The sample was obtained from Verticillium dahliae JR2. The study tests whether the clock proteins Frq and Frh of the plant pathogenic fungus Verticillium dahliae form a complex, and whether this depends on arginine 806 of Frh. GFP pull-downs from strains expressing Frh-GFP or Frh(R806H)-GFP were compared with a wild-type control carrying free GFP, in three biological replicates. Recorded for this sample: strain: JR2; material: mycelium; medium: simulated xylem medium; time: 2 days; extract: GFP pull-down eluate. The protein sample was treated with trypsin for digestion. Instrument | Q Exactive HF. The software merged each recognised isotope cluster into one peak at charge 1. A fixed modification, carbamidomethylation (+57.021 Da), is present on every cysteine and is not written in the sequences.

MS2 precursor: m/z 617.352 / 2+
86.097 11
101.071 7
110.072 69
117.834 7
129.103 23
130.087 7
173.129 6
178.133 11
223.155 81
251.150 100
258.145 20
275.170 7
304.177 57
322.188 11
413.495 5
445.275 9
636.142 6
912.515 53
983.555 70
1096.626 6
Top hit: HLAPLQEGIQK, confident, 99%
Modifications: none | Formula: C55H92N16O16 | Calculated monoisotopic mass: 1232.6877 Da | Matched intensity: 94% | Bond coverage: 5 of 10 | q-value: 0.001 | Measured neutral mass: 1232.689 Da
Ion assignments:
L/I immonium 86.10
Q immonium 101.07
H immonium 110.07
y1-18 129.10
y1-17 130.09
a2 223.16
b2 251.15
y2-17 258.15
y2 275.17
b3-18 304.18
b3 322.19
y4 445.28
y8 912.52
y9 983.56
y10 1096.63